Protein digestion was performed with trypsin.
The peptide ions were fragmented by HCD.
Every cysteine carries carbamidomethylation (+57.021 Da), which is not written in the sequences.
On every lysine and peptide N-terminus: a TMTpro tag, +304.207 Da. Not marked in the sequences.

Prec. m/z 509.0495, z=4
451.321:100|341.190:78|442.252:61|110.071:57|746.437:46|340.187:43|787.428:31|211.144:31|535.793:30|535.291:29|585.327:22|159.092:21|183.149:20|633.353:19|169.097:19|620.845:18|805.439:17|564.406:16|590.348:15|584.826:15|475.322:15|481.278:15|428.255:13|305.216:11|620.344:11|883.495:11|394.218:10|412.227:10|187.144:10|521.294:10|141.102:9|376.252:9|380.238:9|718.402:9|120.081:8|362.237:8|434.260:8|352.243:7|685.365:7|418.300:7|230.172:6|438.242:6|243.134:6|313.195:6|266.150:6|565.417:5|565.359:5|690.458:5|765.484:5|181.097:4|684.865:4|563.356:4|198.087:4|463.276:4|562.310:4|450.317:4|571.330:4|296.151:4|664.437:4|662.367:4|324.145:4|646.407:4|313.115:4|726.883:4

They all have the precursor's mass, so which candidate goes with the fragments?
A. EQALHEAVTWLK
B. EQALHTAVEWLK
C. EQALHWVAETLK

The answer is C. Matching the b and y ions to the spectrum gives 8 for A, 8 for B and 11 for C.

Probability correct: 0.99
What each peak is:
110.071  imm H
159.092  imm W
296.151  int(HW-CO)
305.216  cleaved tag
324.145  int(HW)
434.260  b1
442.252  b5++
451.321  y1
535.291  b6++
535.793  b6++ 13C
564.406  y2
584.826  b7++
585.327  b7++ 13C
620.344  b8++
633.353  b3
684.865  b9++
685.365  b9++ 13C
726.883  b10-NH3++
746.437  b4
883.495  b5